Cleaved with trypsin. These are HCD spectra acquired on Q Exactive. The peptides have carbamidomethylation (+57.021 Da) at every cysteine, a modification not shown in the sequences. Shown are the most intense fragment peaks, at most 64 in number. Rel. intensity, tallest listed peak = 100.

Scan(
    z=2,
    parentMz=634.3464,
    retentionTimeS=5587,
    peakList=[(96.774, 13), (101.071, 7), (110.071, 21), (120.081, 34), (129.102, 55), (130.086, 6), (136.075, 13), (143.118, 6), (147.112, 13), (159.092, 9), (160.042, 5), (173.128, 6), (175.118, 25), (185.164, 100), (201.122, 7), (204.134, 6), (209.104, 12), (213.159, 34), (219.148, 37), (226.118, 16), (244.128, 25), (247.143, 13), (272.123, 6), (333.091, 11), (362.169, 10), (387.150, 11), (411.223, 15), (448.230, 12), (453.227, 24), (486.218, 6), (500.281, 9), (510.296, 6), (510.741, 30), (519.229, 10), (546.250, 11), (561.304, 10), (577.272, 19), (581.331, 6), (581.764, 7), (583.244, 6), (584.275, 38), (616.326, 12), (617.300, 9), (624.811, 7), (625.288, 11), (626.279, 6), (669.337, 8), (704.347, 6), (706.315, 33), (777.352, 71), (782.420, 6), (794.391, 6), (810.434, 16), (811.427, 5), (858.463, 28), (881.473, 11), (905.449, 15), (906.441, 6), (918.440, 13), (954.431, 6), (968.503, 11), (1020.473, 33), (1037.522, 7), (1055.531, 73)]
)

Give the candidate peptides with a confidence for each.
LVSSATQAVYTK
Estimated confidence: 0.99

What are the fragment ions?
147.112 -> y1 | 411.223 -> y3 | 510.296 -> y4 | 581.331 -> y5 | 810.434 -> y7 | 881.473 -> y8 | 968.503 -> y9 | 1055.531 -> y10 | 213.159 -> b2 | 129.102 -> y1-H2O | 130.086 -> y1-NH3 | 1037.522 -> y10-H2O | 185.164 -> a2 | 101.071 -> imm. Q | 136.075 -> imm. Y

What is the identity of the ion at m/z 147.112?
That peak, m/z 147.112, is y1: the last residue (K), charge 1+.

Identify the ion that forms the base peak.
m/z 185.164 is a2: the first 2 residues (LV), charge 1+, minus CO.